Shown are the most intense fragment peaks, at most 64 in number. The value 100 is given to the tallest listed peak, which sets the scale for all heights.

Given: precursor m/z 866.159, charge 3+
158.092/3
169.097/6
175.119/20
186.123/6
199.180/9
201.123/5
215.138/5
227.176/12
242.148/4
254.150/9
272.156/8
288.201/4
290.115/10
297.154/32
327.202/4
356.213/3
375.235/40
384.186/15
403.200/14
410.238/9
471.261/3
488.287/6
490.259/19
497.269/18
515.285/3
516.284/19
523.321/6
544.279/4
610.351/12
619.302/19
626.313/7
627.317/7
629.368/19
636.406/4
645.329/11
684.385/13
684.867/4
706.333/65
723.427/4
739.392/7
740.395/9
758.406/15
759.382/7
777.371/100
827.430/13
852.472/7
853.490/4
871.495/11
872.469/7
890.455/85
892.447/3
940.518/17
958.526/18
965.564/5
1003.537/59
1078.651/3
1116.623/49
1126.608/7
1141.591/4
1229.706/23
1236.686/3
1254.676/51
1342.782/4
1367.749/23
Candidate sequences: {"ITGMLLELSPAQLLLLLASEDSLR": "high, 99%"}
PTMs: none | Calculated mass: 2595.4557 Da | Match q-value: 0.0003 | Protein match: E3 ubiquitin-protein ligase UBR5 (UBR5, O95071) | Position in protein: 2416-2439 | Order taken from the database: I1-T2, P10-A11
Peaks accounted for: 175.119 (y(1)), 288.201 (y(2)), 375.235 (y(3)), 490.259 (y(4)), 619.302 (y(5)), 706.333 (y(6)), 777.371 (y(7)), 890.455 (y(8)), 1003.537 (y(9)), 1116.623 (y(10)), 1229.706 (y(11)), 1342.782 (y(12)), 215.138 (b(2)), 272.156 (b(3)), 403.200 (b(4)), 516.284 (b(5)), 629.368 (b(6)), 758.406 (b(7)), 871.495 (b(8)), 958.526 (b(9)), 1126.608 (b(11)), 1254.676 (b(12)), 1367.749 (b(13)), 158.092 (y(1)-NH3), 254.150 (b(3)-H2O), 740.395 (b(7)-H2O), 853.490 (b(8)-H2O), 940.518 (b(9)-H2O), 488.287 (a(5)), 169.097 (int PA), 199.180 (int LL-CO), 201.123 (int LS), 227.176 (int LL), 242.148 (int QL), 290.115 (int TGM), 297.154 (int PAQ), 384.186 (int SPAQ), 410.238 (int PAQL), 523.321 (int PAQLL), 636.406 (int PAQLLL)

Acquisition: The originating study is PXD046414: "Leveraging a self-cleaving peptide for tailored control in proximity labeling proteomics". The sample is from Homo sapiens. Experimental condition: material: cells; extract: streptavidin pull-down of biotinylated proteins. Digested with trypsin. Data were collected on Q Exactive HF. Fragment peaks have been charge-reduced to 1+ wherever their charge could be determined.